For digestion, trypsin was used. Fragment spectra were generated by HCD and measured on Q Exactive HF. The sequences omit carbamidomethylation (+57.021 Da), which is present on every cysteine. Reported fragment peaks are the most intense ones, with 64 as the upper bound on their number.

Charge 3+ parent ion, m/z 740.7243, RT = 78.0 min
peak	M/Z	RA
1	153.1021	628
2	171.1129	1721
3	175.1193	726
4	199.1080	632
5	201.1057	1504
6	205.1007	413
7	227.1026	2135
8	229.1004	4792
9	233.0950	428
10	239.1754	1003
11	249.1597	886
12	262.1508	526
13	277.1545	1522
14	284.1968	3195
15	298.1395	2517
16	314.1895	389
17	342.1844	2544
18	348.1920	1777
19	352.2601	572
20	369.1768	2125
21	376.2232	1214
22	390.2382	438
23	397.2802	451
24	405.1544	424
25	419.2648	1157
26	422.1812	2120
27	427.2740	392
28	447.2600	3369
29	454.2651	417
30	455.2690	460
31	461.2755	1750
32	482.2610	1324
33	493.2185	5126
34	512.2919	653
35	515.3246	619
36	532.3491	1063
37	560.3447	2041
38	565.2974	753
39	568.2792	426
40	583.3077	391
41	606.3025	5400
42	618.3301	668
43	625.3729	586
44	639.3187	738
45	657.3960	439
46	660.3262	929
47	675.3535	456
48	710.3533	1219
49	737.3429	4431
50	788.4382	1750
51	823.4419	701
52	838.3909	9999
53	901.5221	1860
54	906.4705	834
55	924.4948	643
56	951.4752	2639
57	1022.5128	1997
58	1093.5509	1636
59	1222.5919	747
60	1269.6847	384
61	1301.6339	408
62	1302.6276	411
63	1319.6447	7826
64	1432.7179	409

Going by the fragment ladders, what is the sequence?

The precursor's neutral mass is 2219.151 Da, given m/z 740.7243 and charge 3+.

y ions read from the C-terminal end; the starting point is water plus a proton (19.018):
y1 175.1193: +156.1015 = R
y2 262.1508: +87.0315 = S
y3 422.1812: +160.0304 = C(+57.02)
y4 493.2185: +71.0373 = A
y5 606.3025: +113.0840 = L/I
y6 737.3429: +131.0404 = M
y7 838.3909: +101.0480 = T
y8 951.4752: +113.0843 = L/I
y9 1022.5128: +71.0376 = A
y10 1093.5509: +71.0381 = A
y11 1222.5919: +129.0410 = E
y12 1319.6447: +97.0528 = P
y13 1432.7179: +113.0732 = L/I
From the last y ion up to MH+: 787.44 = an unresolved gap

From a start of one proton (1.007), the b ions read from the N-terminal end:
b2 171.1129: +170.1056 = possibly A + V, or G + L/I (order not shown)
b3 284.1968: +113.0839 = L/I
b4 447.2600: +163.0632 = Y
b5 560.3447: +113.0847 = L/I
b6 657.3960: +97.0513 = P
b7 788.4382: +131.0422 = M
b8 901.5221: +113.0839 = L/I
b 1269.6847: +368.1626 = an unresolved gap

Reading, N- to C-terminus: {170.1056}LYLPMLPEAALTMLACSR (unresolved stretches are given as masses). Mass does not tell L from I, so L stands for either.

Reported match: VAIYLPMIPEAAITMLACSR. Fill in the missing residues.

170.1056: VA, 170.106 by calculation
The whole peptide comes to 2219.152 Da, against 2219.151 measured.

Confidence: high, 99%
Peak labels: 838.3909 -> y7 | 1319.6447 -> y12 | 606.3025 -> y5 | 493.2185 -> y4 | 229.1004 -> int PM | 737.3429 -> y6 | 447.2600 -> b4 | 284.1968 -> b3 | 951.4752 -> y8 | 342.1844 -> int LPM | 298.1395 -> int PEA | 227.1026 -> int PE | 369.1768 -> y6++ | 422.1812 -> y3 | 560.3447 -> b5 | 1022.5128 -> y9 | 901.5221 -> b8 | 348.1920 -> int AIY | 461.2755 -> int AIYL | 788.4382 -> b7 | 171.1129 -> b2 | 1093.5509 -> y10 | 277.1545 -> int IY | 201.1057 -> int PM-CO | 482.2610 -> int PEAAI | 419.2648 -> a4 | 532.3491 -> a5 | 660.3262 -> y12++ | 249.1597 -> int IY-CO | 1222.5919 -> y11 | 639.3187 -> int PMIPEA | 175.1193 -> y1 | 199.1080 -> int PE-CO | 153.1021 -> b2-H2O | 262.1508 -> y2 | 455.2690 -> int LPMI | 657.3960 -> b6 | 390.2382 -> int IYL | 233.0950 -> int TM | 568.2792 -> int PMIPE | 405.1544 -> y3-NH3 | 205.1007 -> int TM-CO | 1302.6276 -> y12-NH3 | 1432.7179 -> y13 | 1301.6339 -> y12-H2O | 583.3077 -> int PEAAIT | 1269.6847 -> b12